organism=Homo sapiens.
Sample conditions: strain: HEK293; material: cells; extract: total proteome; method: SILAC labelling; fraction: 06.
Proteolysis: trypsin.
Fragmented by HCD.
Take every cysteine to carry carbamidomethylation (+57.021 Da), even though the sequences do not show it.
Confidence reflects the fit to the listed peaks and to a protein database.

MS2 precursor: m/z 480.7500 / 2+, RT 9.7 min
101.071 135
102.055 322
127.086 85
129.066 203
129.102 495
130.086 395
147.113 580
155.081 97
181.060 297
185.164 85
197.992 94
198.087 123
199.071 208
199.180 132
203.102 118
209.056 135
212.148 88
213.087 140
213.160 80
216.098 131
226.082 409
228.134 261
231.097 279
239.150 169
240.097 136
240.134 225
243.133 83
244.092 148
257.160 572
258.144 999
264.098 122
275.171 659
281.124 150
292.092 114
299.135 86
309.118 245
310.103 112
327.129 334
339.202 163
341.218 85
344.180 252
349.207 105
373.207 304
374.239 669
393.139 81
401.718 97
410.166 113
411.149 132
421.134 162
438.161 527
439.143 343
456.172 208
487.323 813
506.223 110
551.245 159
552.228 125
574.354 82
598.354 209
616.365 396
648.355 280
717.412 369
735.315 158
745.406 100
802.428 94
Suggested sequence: ENTELVQK
Posterior probability: 90%
Other candidates: nothing close
Modified residues: none
Chemical formula: C40H69N11O16
Calculated monoisotopic mass: 959.4924 Da
Precursor error: -7.2 ppm
Share of listed intensity explained: 61%
Bonds covered: 6 of 7
Source protein: Transport and Golgi organization protein 1 homolog (MIA3, Q5JRA6)
Location: 1226-1233
Organism: Homo sapiens
Neutral mass: 959.485 Da
Residues the ladder does not order: E1-N2
Assignments: 147.113 -> y1 | 275.171 -> y2 | 374.239 -> y3 | 487.323 -> y4 | 616.365 -> y5 | 717.412 -> y6 | 244.092 -> b2 | 129.102 -> y1-18 | 130.086 -> y1-17 | 257.160 -> y2-18 | 258.144 -> y2-17 | 598.354 -> y5-18 | 226.082 -> b2-18 | 327.129 -> b3-18 | 456.172 -> b4-18 | 102.055 -> a1 | 216.098 -> a2 | 185.164 -> int LV-28 | 203.102 -> int TE-28 | 213.087 -> int TE-18 | 213.160 -> int LV | 228.134 -> int VQ | 231.097 -> int TE | 243.133 -> int EL | 341.218 -> int LVQ | 344.180 -> int TEL | 101.071 -> immonium Q